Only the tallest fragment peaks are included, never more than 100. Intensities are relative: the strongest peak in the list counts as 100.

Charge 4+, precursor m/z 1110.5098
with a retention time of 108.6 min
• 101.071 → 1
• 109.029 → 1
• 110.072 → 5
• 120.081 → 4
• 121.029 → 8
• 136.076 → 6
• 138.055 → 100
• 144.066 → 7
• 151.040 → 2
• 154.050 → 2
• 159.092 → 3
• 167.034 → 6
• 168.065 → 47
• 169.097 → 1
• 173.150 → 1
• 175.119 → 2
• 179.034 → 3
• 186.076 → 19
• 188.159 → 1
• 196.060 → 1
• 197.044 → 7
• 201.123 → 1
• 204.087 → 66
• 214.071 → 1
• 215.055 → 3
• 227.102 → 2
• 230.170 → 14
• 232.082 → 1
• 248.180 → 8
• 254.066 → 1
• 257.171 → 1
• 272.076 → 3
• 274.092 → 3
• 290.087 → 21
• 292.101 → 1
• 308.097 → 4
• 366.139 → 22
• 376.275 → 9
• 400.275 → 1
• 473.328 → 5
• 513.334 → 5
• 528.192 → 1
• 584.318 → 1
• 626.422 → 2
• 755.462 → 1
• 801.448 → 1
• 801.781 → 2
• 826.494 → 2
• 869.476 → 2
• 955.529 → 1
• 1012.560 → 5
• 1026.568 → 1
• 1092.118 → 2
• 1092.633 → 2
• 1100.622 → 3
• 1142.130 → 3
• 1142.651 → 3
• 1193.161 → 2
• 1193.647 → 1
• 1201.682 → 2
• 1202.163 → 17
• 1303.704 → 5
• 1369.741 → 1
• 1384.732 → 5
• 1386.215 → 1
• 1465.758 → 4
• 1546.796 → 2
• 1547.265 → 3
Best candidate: (tmt)-GLGFNLTELAEAEIHK(tmt) carrying about 2239 Da of N-glycan of unsettled composition (0.90)
Labelled peaks: 138.055 = ox HexNAc fragment | 204.087 = ox HexNAc | 168.065 = ox HexNAc-2H2O | 366.139 = ox HexHexNAc | 186.076 = ox HexNAc-H2O | 1202.163 = Y1++ | 230.170 = cleaved tag | 376.275 = y1 | 144.066 = ox HexNAc fragment | 110.072 = H immonium | 513.334 = y2 | 1303.704 = Y2++ | 1384.732 = Y3++ | 1465.758 = Y4++ | 120.081 = F immonium | 1100.622 = Y0++ | 869.476 = Y2+++ | 626.422 = y3 | 801.781 = Y1+++ | 826.494 = y5 | 1546.796 = Y5++ | 955.529 = y6 | 755.462 = y4 | 1026.568 = y7 | 528.192 = ox Hex2HexNAc | 400.275 = b2 | 257.171 = y2++ | 1369.741 = y10

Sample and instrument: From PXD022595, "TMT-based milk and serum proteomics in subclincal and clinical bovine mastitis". Source organism: Bos taurus. Experimental condition: material: serum. Cleaved with trypsin. Note that the instrument was Q Exactive.